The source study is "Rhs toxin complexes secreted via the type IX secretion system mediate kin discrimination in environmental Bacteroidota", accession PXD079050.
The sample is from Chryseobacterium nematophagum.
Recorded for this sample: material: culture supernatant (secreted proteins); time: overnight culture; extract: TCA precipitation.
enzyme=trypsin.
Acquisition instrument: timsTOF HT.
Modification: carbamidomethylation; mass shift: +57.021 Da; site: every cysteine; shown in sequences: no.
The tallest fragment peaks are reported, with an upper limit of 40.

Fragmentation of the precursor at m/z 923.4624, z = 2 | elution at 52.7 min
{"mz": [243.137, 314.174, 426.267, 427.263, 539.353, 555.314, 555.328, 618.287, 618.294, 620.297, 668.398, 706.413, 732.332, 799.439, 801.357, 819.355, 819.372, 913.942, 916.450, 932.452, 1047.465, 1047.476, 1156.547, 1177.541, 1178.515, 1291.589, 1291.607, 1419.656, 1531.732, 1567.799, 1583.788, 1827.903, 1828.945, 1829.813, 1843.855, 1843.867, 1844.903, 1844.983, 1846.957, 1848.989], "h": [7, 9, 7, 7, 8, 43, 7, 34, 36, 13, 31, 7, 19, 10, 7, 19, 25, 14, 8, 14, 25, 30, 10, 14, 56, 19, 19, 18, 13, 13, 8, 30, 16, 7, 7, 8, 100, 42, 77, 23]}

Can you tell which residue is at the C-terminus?
Lysine, K.

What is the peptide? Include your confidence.
IEALQLMDLSNPDQMK
Confidence: almost certain

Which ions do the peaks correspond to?
1178.52 is y10; 555.31 is b5; 618.29 is y5; 668.40 is b6; 1047.48 is y9; 819.37 is y7; 1291.61 is y11; 732.33 is y6; 1419.66 is y12; 932.45 is y8; 799.44 is b7; 314.17 is b3; 427.26 is b4; 243.14 is b2; 801.36 is y7-18

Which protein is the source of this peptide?
Aminopeptidase N (D1631_07775, A0A3M7TEW1), residues 619 to 634; number of other genes with the same peptide: 1.

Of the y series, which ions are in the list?
y5, y6, y7, y8, y9, y10, y11 and y12.